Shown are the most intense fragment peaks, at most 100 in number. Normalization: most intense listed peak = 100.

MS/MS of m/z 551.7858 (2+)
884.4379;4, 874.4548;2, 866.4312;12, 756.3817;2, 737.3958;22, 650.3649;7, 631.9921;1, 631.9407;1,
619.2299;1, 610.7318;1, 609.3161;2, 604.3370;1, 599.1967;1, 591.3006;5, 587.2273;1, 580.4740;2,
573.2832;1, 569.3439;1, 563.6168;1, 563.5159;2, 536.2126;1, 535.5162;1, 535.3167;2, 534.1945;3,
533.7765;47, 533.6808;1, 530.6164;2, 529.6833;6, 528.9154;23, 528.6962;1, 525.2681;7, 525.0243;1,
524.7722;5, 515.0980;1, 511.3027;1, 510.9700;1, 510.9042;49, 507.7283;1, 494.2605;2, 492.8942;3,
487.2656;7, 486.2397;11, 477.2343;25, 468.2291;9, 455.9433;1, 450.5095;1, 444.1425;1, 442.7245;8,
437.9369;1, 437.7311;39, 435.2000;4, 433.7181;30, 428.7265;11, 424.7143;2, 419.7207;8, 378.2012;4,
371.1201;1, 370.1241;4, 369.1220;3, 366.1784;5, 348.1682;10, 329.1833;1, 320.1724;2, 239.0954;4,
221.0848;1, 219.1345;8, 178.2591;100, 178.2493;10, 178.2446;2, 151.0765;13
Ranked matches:
* EVHSRFQSL [very strong, 99%]
Molecular formula: C48H75N15O15 | Mass error: +0.3 ppm | Cleavages seen: 8 of 8 | Protein's organism: Homo sapiens
Annotated peaks:
mz,ion
219.1345,y2
329.1833,y3-H2O
348.1682,b3-H2O
366.1784,b3
428.7265,y7-H2O++
433.7181,b7-H2O++
435.2000,b4-H2O
437.7311,y7++
442.7245,b7++
477.2343,y4-NH3
486.2397,b8++
487.2656,y8++
494.2605,y4
591.3006,b5-H2O
609.3161,b5
650.3649,y5
737.3958,y6
756.3817,b6
866.4312,b7-H2O
874.4548,y7
884.4379,b7

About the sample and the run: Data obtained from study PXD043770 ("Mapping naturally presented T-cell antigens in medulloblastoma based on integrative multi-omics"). The biological source of the sample is Homo sapiens. Experimental condition: material: brain tumor tissue; clinical group: medulloblastoma; extract: HLA class I immunoprecipitation (W6/32). The samples were not digested with a protease. Note that the data were acquired on Orbitrap Fusion Lumos with CID fragmentation.